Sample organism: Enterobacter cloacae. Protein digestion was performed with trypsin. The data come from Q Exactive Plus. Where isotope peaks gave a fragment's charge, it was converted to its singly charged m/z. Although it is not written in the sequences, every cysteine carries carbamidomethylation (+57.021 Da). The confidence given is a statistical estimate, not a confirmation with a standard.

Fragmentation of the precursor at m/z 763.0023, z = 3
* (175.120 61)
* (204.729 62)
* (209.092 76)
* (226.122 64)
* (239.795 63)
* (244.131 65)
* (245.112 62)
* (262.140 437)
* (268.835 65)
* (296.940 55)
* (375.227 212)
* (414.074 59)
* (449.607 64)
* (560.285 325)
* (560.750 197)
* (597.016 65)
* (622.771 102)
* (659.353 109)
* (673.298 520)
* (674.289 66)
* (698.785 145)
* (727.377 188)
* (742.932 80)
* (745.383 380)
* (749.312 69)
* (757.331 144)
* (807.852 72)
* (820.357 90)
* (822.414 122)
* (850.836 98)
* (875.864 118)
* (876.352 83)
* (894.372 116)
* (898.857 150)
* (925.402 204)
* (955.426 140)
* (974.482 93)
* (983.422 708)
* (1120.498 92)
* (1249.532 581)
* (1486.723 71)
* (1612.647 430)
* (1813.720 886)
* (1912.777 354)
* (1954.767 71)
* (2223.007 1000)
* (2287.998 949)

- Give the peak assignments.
  262.14 -> y2 +DK, 375.23 -> y3 +L, 807.85 -> y13 2+, 673.30 -> b6, 820.36 -> b7 +F, 983.42 -> b8 +Y, 1120.50 -> b9 +H, 560.75 -> b9 2+, 1249.53 -> b10 +E, 698.79 -> b11 2+ +M(+15.99), 749.31 -> b12 2+ +T, 1612.65 -> b13 +D, 1813.72 -> b15 +SN, 1912.78 -> b16 +V, 244.13 -> y2-H2O, 245.11 -> y2-NH3, 974.48 -> y9-CH4SO, 898.86 -> b15-NH3 2+, 955.43 -> a8, 757.33 -> prec-NH3 3+

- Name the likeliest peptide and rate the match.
  #1 TREGNDFYHEM(+15.99)TDSNVLDK | 0.99